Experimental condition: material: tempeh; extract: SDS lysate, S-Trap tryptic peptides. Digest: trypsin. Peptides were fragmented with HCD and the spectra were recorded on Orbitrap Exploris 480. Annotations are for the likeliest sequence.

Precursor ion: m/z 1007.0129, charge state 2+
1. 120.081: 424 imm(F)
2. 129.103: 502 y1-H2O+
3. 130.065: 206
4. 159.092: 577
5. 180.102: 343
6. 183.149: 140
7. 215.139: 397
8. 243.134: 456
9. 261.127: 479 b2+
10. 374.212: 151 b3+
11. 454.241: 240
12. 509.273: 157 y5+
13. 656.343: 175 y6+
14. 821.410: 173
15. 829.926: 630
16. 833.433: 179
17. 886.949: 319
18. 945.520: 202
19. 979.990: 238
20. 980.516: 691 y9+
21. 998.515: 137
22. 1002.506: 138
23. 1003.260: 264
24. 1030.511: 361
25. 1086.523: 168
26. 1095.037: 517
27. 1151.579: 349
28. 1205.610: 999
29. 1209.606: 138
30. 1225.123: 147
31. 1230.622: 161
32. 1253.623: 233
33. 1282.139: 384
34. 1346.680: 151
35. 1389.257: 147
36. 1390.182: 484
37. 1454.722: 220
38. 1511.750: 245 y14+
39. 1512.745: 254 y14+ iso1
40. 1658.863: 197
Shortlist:
1) LM[Oxidation]LQSTDDLPLNFGFTGK - 90%
Molecular formula: C90H141N21O29S | Matched intensity: 25% | Cleavages seen: 6 of 17 | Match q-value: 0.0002